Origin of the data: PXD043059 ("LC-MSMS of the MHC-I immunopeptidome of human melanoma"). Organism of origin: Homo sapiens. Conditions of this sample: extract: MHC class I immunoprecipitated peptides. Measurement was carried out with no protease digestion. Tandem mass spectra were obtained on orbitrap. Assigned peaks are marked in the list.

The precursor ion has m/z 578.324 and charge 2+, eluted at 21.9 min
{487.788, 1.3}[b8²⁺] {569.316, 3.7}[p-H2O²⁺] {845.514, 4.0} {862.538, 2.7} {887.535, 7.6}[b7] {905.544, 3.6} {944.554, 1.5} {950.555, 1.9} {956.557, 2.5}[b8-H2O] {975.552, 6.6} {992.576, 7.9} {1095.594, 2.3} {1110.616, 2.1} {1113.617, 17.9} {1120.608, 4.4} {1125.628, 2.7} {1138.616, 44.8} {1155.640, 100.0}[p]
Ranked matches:
  ALYARRRSY - strong, 90%
Mods: none | Formula: C51H82N18O13 | Calculated mass: 1154.6309 Da | Share of listed intensity explained: 53% | Bonds covered: 2 of 8 | Source protein: Bax inhibitor 1 (TMBIM6, P55061) | Observed mass: 1154.633 Da | Order not shown by the fragments: A1-R7